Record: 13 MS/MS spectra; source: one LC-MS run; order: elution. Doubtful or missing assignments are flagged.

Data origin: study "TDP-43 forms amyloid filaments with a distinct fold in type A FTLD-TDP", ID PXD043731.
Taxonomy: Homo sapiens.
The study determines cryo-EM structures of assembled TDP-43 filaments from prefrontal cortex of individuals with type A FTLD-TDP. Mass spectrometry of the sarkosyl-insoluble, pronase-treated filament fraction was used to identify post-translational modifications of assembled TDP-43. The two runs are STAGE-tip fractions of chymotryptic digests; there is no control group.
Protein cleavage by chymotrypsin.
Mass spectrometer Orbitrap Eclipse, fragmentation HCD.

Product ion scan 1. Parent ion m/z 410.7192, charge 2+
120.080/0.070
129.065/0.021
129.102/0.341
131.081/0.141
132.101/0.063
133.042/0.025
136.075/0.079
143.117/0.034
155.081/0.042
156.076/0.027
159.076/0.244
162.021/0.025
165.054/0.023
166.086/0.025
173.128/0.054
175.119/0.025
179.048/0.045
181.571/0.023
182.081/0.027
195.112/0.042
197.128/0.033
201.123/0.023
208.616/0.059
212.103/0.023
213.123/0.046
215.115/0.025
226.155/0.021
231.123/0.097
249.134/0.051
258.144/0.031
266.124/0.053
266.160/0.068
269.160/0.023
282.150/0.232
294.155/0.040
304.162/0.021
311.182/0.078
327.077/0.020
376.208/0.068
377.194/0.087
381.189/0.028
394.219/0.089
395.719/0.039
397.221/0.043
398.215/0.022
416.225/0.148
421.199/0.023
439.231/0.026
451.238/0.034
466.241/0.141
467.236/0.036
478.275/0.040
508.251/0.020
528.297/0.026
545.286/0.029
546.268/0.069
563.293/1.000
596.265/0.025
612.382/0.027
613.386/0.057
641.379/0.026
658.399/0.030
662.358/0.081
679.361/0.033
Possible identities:
#1 SAVPGRSF: likely, 80%
#2 something unlisted: long shot, 20%
Marked peaks: y5 = 563.293; b2 = 159.076; y5^2+ = 282.150; a2 = 131.081; y4 = 466.241; y6 = 662.358; PGR internal = 311.182; immonium F = 120.080; y5-NH3 = 546.268; PG internal = 155.081; VP internal = 197.128; b3 = 258.144; y5-H2O = 545.286; y1 = 166.086; PGRS internal = 398.215

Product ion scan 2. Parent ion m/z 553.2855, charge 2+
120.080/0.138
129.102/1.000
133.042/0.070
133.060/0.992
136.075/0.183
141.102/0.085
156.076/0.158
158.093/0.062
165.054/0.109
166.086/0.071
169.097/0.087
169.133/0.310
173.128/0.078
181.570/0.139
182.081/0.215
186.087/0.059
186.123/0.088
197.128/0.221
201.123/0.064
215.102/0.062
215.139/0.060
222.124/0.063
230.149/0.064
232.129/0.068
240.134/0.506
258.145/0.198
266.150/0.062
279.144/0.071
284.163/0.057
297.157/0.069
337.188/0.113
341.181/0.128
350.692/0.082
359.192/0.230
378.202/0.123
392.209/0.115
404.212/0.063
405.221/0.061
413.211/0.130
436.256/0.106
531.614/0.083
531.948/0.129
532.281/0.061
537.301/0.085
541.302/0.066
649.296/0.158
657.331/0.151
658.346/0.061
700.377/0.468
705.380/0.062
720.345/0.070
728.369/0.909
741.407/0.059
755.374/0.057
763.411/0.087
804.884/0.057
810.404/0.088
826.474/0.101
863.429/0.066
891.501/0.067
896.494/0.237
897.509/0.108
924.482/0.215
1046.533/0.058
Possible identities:
#1 SERVGAGAPVY: likely, 80%
#2 something unlisted: long shot, 20%
Marked peaks: b8 = 728.369; a8 = 700.377; a10 = 896.494; b10 = 924.482; y1 = 182.081; immonium Y = 136.075; b7 = 657.331; b9^2+ = 413.211; y3 = 378.202; b9-H2O^2+ = 404.212

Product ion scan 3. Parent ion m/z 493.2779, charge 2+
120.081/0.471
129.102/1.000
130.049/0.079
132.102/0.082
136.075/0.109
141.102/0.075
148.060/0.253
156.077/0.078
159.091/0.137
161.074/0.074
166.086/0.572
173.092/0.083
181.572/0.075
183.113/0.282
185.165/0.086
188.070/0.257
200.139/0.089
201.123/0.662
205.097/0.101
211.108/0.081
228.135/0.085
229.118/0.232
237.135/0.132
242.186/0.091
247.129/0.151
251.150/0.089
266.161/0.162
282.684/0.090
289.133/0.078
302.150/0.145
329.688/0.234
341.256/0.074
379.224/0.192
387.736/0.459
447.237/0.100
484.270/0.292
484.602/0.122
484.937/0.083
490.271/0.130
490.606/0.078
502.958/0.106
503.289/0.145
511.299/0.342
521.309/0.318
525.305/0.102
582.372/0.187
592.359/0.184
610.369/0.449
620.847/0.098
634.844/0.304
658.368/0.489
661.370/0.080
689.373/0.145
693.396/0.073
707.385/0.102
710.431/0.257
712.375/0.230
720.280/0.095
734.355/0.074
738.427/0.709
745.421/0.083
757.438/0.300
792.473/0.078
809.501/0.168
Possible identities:
#1 EVVHKGGLF: very likely, 95%
Marked peaks: a2 = 201.123; y1 = 166.086; y6 = 658.368; immonium F = 120.081; y5 = 521.309; y7 = 757.438; precursor-H2O^2+ = 484.270; y6^2+ = 329.688; b2 = 229.118; y7^2+ = 379.224; b7-H2O = 689.373; b7 = 707.385; b4-H2O = 447.237; GGL internal = 228.135; b2-H2O = 211.108

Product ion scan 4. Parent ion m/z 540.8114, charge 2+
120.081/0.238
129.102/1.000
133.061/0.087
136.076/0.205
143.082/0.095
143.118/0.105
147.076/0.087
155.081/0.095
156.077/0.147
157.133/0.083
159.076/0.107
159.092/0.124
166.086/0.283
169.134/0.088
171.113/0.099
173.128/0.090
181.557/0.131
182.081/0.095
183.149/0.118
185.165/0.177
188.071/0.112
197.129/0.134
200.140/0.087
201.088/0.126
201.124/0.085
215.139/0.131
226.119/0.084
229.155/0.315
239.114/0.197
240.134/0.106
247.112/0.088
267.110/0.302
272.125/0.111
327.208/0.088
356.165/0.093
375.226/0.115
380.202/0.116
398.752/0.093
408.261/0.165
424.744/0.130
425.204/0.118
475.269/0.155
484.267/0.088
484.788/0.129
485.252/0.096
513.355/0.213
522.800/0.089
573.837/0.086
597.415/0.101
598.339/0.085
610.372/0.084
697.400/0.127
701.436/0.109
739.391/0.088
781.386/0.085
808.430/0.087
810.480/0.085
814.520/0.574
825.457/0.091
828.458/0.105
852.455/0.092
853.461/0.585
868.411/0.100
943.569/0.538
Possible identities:
#1 HEIGRAIATL: very likely, 95%
Marked peaks: y8 = 814.520; y9 = 943.569; b2 = 267.110; a2 = 239.114; b9^2+ = 475.269; y2-H2O = 215.139; b8^2+ = 424.744; y7 = 701.436

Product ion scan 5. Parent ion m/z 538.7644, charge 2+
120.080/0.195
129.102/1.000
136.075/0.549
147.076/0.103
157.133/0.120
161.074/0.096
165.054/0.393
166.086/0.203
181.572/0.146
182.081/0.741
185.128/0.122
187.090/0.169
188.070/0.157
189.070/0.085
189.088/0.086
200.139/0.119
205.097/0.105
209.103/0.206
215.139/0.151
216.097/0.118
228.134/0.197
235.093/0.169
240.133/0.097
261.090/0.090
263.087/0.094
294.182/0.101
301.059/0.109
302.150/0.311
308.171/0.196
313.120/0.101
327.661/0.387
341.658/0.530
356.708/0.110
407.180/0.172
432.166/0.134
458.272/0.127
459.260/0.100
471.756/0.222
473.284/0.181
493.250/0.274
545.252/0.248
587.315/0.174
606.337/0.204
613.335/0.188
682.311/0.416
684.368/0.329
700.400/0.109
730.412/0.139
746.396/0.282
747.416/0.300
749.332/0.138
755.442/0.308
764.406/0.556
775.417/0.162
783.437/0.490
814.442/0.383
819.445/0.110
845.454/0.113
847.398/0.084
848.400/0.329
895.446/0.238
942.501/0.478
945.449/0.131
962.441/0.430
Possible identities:
#1 AHVGQLTGMY: near certain, 98%
Marked peaks: y1 = 182.081; b8 = 764.406; immonium Y = 136.075; b8-H2O = 746.396; b5 = 493.250; b9 = 895.446; b2 = 209.103; b6 = 606.337; b3 = 308.171; y2 = 313.120

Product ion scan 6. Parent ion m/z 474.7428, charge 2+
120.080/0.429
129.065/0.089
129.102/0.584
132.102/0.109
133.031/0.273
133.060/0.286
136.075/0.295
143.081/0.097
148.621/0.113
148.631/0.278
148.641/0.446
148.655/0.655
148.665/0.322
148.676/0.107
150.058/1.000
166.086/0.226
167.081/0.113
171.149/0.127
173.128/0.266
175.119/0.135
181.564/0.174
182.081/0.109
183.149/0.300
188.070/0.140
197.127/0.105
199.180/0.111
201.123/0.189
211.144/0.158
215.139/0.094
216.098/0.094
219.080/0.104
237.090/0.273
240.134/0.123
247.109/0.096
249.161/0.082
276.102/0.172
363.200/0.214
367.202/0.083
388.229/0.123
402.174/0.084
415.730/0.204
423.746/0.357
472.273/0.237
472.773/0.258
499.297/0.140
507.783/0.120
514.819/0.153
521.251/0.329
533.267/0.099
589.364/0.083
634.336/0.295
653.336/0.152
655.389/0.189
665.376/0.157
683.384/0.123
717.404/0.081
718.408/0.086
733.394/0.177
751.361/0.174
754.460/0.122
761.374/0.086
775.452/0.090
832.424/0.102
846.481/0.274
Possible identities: no confident match

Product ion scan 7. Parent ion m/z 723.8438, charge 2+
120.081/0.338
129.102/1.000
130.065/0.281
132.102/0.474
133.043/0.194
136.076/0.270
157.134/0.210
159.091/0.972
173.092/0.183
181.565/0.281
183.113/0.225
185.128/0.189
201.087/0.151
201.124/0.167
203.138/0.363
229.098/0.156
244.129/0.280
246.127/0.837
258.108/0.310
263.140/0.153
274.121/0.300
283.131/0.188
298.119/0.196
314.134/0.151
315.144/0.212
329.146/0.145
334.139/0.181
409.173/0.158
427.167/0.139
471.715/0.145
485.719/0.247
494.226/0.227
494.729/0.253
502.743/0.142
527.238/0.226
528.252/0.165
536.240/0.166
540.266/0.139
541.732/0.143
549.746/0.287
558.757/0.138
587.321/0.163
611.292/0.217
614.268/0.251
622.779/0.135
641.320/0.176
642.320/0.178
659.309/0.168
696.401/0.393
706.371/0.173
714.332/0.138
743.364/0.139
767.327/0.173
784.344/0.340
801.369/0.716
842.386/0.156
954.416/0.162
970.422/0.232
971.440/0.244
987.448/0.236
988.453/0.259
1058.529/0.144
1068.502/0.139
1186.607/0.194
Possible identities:
#1 C(cam)LKNNGNWQEAL: very likely, 85%
#2 something unlisted: long shot, 15%
Marked peaks: immonium W = 159.091; a2 = 246.127; b7 = 801.369; y1 = 132.102; y2 = 203.138; b7-NH3 = 784.344; b2 = 274.121; b9-NH3^2+ = 549.746; b8 13C = 988.453; b8^2+ 13C = 494.729; b10-NH3^2+ = 614.268; b8 = 987.448; b8-NH3 = 970.422; b8^2+ = 494.226; a1 = 133.043; y2-H2O = 185.128; QEA internal = 329.146; b10^2+ = 622.779

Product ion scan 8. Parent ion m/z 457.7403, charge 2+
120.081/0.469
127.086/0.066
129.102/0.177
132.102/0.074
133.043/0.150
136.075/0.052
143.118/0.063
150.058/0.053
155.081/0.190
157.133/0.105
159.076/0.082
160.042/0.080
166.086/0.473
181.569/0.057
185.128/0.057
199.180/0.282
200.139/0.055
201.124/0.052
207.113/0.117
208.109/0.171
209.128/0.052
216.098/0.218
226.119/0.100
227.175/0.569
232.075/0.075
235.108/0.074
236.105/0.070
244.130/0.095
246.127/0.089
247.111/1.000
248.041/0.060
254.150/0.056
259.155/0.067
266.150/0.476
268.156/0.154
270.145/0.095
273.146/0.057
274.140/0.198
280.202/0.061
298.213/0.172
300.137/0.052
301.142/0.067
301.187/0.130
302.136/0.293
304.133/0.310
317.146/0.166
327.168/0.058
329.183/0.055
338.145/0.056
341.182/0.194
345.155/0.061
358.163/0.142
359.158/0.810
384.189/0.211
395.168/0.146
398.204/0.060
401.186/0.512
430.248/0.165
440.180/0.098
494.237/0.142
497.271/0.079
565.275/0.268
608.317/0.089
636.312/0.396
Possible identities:
#1 AEHGVAALF: very likely, 95%
Marked peaks: y1 = 166.086; immonium F = 120.081; b7 = 636.312; b6 = 565.275; b4 = 395.168; b5 = 494.237; a7 = 608.317; b3 = 338.145

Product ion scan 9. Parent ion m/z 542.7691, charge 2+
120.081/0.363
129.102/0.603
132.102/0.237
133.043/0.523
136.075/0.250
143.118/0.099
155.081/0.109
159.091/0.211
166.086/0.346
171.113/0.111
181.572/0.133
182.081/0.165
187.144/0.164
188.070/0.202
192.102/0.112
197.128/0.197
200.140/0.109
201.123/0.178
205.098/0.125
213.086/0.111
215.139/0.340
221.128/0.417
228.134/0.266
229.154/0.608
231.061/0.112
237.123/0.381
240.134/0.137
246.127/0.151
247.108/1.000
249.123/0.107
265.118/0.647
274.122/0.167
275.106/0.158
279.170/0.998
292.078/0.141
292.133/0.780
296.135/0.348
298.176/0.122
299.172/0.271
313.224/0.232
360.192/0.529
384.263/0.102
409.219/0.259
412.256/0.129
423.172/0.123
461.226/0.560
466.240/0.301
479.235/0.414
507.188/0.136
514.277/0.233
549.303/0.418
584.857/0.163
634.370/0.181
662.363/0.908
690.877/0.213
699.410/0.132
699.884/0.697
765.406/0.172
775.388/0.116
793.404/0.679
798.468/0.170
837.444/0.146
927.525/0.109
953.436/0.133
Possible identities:
#1 TGHLGPVMC(cam)L: likely, 80%
#2 TGHIGPVMC(cam)L: long shot, 20%
Leucine and isoleucine cannot be told apart here.
Marked peaks for the first candidate: b7 = 662.363; y2 = 292.133; b8 = 793.404; immonium C(cam) = 133.043; b3 = 296.135; b5 = 466.240; b4 = 409.219; y1 = 132.102; a7 = 634.370; a8 = 765.406; y2-H2O = 274.122; b9 = 953.436; y3 = 423.172; b8-H2O = 775.388

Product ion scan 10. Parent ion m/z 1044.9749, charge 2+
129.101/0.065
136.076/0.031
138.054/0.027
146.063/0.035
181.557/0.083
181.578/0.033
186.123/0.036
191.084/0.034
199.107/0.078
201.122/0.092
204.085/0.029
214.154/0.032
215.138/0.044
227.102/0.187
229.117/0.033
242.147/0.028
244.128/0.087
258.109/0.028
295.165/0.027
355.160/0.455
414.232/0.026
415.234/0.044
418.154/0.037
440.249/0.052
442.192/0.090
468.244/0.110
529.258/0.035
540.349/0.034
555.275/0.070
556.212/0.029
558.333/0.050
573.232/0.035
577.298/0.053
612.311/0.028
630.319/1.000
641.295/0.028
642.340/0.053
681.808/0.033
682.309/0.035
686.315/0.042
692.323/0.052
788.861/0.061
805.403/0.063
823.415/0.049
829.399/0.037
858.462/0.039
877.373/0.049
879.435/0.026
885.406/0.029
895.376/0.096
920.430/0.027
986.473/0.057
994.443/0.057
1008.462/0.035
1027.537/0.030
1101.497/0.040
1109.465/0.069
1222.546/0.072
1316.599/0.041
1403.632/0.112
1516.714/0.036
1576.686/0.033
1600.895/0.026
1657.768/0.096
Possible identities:
#1 MSPEQISSQDYGKEVDLY: very likely, 90%
Marked peaks: y12 = 1403.632; y7-H2O = 805.403; y8 = 986.473; y7 = 823.415; b6 = 686.315; y11 = 1316.599; y9 = 1101.497; y13 = 1516.714; b5 = 573.232; a2 = 191.084; immonium Y = 136.076; b5-NH3 = 556.212; y2 = 295.165

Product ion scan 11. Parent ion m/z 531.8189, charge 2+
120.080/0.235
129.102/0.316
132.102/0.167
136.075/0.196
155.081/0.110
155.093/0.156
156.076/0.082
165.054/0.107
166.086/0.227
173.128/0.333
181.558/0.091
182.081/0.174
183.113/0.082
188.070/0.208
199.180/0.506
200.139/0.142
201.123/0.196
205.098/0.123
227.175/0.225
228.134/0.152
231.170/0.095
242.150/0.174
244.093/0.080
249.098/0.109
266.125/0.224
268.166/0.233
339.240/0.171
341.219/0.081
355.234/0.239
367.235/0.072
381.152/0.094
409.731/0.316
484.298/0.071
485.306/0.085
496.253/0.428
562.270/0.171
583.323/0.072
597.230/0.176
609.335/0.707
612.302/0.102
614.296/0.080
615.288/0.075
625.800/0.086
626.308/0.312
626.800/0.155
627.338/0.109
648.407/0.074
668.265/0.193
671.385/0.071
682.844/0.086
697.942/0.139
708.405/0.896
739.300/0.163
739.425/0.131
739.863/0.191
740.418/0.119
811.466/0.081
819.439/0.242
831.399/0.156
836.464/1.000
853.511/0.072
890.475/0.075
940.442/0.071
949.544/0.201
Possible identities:
#1 LLQVLSSRF: very likely, 85%
#2 something unlisted: long shot, 15%
Marked peaks: y7 = 836.464; y6 = 708.405; y5 = 609.335; a2 = 199.180; y4 = 496.253; LS-CO internal = 173.128; y7-H2O^2+ = 409.731; y7-NH3 = 819.439; b3 = 355.234; immonium F = 120.080; y1 = 166.086; b2 = 227.175; y8 = 949.544; LS internal = 201.123; LQ internal = 242.150; QV internal = 228.134; QV-CO internal = 200.139; LS-H2O internal = 183.113; LQV internal = 341.219

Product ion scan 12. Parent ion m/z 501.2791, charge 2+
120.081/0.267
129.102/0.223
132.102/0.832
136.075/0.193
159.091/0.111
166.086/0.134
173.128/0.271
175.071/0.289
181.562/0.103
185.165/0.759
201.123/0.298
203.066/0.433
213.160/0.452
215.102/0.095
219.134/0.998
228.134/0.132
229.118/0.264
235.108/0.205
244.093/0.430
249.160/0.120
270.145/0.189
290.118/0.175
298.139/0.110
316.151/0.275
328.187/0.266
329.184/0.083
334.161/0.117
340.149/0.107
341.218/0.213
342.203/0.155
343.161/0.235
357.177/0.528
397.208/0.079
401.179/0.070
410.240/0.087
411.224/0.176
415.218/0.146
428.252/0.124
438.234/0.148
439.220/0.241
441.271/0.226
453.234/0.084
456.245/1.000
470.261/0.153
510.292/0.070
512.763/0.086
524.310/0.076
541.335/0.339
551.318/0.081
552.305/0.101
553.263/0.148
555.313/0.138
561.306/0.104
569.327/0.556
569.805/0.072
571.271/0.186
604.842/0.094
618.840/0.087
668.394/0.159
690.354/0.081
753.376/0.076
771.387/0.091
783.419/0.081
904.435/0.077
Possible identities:
#1 LVQDLVDSL: near certain, 99%
Marked peaks: b4 = 456.245; y2 = 219.134; y1 = 132.102; a2 = 185.165; b5 = 569.327; QDL internal = 357.177; b2 = 213.160; DS internal = 203.066; QD internal = 244.093; a5 = 541.335; y2-H2O = 201.123; DS-CO internal = 175.071; y3-H2O = 316.151; DLV internal = 328.187; DL internal = 229.118; b4-NH3 = 439.220; VQD internal = 343.161; b3 = 341.218; b6 = 668.394; b4-H2O = 438.234; y4-H2O = 415.218; VQ internal = 228.134; a4 = 428.252; y3 = 334.161; b5-NH3 = 552.305; VD internal = 215.102; y7-H2O = 771.387; b7 = 783.419; b5-H2O = 551.318

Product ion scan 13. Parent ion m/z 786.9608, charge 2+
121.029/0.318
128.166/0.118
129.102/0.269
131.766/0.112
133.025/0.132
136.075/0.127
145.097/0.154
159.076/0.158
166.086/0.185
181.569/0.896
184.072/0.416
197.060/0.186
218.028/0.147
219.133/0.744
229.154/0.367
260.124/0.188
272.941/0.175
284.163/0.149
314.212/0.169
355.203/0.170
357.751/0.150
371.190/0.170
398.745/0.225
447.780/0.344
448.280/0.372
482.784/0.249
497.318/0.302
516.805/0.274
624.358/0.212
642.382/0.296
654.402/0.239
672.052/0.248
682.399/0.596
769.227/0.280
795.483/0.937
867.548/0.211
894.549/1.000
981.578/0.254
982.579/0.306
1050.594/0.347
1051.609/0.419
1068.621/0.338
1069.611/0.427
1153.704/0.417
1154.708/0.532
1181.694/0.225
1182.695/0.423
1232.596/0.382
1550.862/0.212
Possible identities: unidentified
Some peaks fit a peptide that may have been co-isolated: NRLIGQIVSSITASL, 2+, precursor 786.46. Ions: y2 = 219.133; b4 = 497.318; b6 = 682.399; b7 = 795.483; b8 = 894.549; b9 = 981.578; b10 = 1068.621; b11 = 1181.694